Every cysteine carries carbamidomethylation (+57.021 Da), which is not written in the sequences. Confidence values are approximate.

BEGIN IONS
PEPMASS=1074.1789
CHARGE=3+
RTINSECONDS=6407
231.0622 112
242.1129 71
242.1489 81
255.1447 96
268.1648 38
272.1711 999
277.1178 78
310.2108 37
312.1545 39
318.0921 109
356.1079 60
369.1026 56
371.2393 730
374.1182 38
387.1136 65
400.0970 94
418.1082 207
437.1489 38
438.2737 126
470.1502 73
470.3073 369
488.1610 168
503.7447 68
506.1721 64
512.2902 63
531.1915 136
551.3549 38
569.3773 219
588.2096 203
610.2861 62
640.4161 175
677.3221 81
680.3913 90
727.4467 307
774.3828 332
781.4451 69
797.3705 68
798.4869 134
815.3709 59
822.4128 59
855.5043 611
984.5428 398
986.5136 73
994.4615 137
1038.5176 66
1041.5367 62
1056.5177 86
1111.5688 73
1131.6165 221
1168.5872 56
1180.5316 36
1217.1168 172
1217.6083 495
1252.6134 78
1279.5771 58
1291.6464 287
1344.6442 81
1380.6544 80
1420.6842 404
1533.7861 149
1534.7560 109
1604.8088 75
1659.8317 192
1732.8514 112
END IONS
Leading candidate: DDSSTPVLQLETAMGAAIECFEGASAVVVPR (prob. 90%)
Mods: only the fixed ones | Theoretical neutral mass: 3219.5428 Da | Precursor mass error: -8.7 ppm | Explained intensity: 65% | Cleavages seen: 20 of 30 | Taxon: Phaeodactylum tricornutum | Residues whose order the peaks leave open: S4-T5, P6-L8, Q9-L10, E11-M14, G15-A16, P30-R31
Fragment annotation:
ion	m/z
b2	231.06
internal LQ	242.15
y2-NH3	255.14
y2	272.17
internal FE	277.12
internal PVL	310.21
b3	318.09
y3	371.24
b4-H2O	387.11
internal ECF	437.15
internal PVLQ	438.27
y4	470.31
b5-H2O	488.16
b5	506.17
internal PVLQL	551.35
y5	569.38
y6	640.42
y7	727.45
y8-NH3	781.45
b8-H2O	797.37
y8	798.49
b8	815.37
y9	855.50
y10	984.54
b10-H2O	1038.52
b10	1056.52
y11	1131.62
y12	1291.65
y13	1420.68
y14	1533.79
y15	1604.81
y17	1732.85

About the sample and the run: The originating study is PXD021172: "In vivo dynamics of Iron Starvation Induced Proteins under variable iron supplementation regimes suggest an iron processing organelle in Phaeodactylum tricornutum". Sample origin: Phaeodactylum tricornutum. Conditions of this sample: material: cells. Protease: trypsin. Data acquired on Q Exactive Plus.